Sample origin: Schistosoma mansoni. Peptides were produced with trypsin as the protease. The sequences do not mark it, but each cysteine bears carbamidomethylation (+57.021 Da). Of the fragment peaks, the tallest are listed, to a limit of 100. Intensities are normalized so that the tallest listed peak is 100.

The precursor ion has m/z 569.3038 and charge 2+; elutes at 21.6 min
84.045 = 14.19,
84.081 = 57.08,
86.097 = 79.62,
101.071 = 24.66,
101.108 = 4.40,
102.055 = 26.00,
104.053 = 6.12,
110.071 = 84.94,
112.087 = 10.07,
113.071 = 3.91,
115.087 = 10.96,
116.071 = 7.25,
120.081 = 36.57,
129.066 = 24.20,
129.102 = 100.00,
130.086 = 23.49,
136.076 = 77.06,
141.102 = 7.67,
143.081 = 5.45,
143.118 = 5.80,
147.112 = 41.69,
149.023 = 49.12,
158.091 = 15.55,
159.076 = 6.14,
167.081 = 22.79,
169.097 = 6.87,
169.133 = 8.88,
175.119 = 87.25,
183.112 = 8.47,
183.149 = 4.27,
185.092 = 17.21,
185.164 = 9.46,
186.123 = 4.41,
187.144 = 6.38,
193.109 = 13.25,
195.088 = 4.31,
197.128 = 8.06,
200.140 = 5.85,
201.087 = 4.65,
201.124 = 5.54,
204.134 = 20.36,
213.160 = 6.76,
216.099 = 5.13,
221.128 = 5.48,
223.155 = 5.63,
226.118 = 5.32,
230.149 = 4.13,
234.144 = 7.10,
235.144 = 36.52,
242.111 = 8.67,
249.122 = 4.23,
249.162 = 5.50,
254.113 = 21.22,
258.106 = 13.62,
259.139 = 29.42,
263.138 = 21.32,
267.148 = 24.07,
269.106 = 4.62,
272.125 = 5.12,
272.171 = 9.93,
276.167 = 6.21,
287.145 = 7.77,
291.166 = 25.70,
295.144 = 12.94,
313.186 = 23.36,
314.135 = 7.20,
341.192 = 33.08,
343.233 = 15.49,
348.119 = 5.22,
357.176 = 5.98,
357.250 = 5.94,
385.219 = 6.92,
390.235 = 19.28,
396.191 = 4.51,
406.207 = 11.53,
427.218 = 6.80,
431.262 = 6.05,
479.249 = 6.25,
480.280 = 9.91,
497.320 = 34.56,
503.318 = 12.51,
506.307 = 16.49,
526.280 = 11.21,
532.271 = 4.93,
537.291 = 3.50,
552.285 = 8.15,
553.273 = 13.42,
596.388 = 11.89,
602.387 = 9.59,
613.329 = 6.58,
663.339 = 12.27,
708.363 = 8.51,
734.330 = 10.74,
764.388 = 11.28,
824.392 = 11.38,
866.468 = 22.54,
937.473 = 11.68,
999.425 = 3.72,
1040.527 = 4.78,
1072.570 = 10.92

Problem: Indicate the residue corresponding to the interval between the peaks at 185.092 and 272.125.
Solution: It works out to 87.033, which fits serine (S) (residue mass 87.032).

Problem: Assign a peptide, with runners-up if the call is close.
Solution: PSSPSELVHGK
Estimated confidence: 0.90

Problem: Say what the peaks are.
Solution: 84.05: imm(E-H2O), 84.08: imm(K-NH3), 86.10: imm(L/I), 101.11: imm(K), 102.06: imm(E), 110.07: imm(H), 129.10: y1-H2O, 130.09: y1-NH3, 147.11: y1, 167.08: b2-H2O, 185.09: b2, 186.12: y2-H2O, 204.13: y2, 254.11: b3-H2O, 272.13: b3, 314.14: int. PSE, 341.19: y3, 385.22: y7++, 427.22: int. PSEL, 866.47: y8, 1040.53: y10

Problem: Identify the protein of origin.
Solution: Sidoreflexin (A0A5K4EZF7), residues 2 to 12.

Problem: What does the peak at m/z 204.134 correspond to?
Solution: m/z: 204.134 | Ion: y2 | Description: the last 2 residues (GK), charge 1+

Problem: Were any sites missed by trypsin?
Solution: It has none.